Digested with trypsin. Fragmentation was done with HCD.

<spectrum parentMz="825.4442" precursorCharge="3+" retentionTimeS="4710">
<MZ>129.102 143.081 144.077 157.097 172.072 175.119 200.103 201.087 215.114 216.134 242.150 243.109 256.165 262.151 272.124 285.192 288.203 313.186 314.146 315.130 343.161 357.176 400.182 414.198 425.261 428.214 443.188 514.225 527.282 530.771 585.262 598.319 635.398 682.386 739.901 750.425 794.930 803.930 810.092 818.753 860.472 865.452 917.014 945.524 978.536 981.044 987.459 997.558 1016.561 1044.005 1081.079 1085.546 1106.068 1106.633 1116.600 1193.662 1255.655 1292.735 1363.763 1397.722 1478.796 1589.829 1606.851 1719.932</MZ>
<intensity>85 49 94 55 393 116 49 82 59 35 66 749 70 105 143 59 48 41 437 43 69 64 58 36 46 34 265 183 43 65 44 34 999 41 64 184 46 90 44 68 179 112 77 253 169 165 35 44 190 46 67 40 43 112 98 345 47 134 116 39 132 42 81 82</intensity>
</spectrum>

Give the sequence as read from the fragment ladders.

The precursor ion at m/z 825.4442 carries charge 3+, so its neutral mass is 2473.311 Da.

y ladder from the C-terminus, baseline water + proton = 19.018:
y1 175.119: +156.101 = R
y2 288.203: +113.084 = L/I
y3 425.261: +137.058 = H
y5 635.398: +210.137 = perhaps L/I + P (order unknown)
y6 750.425: +115.027 = D
y7 865.452: +115.027 = D
y8 978.536: +113.084 = L/I
y9 1106.633: +128.097 = K
y10 1193.662: +87.029 = S
y11 1292.735: +99.073 = V
y12 1363.763: +71.028 = A
y13 1478.796: +115.033 = D
y14 1606.851: +128.055 = Q
y15 1719.932: +113.081 = L/I
Gap between the last y ion and the whole peptide (MH+): 754.39 = a gap (residues unknown)

b ladder, read from the N-terminal end, beginning with a proton (1.007):
b2 172.072: +171.065 = perhaps G + N (order unknown)
b3 243.109: +71.037 = A
b4 314.146: +71.037 = A
b5 443.188: +129.042 = E
b6 514.225: +71.037 = A
b7 585.262: +71.037 = A

Given the precursor mass, the b ion at 585.262 and the y ion at 1719.932 break bonds that are 170.13 apart: a gap (residues unknown)

The steps fix [171.065]AAEAA[170.13]LQDAVSKLDD[210.137]HLR, where a mass stands for residues that they leave open. L = Leu or Ile.

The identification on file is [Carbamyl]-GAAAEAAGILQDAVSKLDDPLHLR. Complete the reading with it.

171.065 = [Carbamyl]-GA (calculated 171.064)
170.13 = GI (calculated 170.106)
210.137 = PL (calculated 210.137)
The peptide's calculated mass is 2473.293 Da.

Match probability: 90%
Peak identities: internal-AA at 143.081; a2 at 144.077; b2 at 172.072; y1 at 175.119; internal-AAG at 200.103; internal-AE at 201.087; a3 at 215.114; internal-SK at 216.134; internal-LQ at 242.150; b3 at 243.109; internal-AAE at 272.124; y2 at 288.203; internal-AAGI at 313.186; b4 at 314.146; internal-QDA at 315.130; internal-AAAE at 343.161; internal-LQD at 357.176; internal-QDAV at 414.198; y3 at 425.261; internal-LQDA at 428.214; b5 at 443.188; b6 at 514.225; b7 at 585.262; y5 at 635.398; y12(2+) at 682.386; y13(2+) at 739.901; y6 at 750.425; y14-H2O(2+) at 794.930; y14(2+) at 803.930; y15(2+) at 860.472; y7 at 865.452; y16(2+) at 917.014; y17(2+) at 945.524; y8 at 978.536; y18(2+) at 981.044; y19(2+) at 1016.561; y20(2+) at 1081.079; b22-NH3(2+) at 1085.546; y9 at 1106.633; y21(2+) at 1116.600; y10 at 1193.662; y11 at 1292.735; y12 at 1363.763; y13 at 1478.796; y14-NH3 at 1589.829; y14 at 1606.851; y15 at 1719.932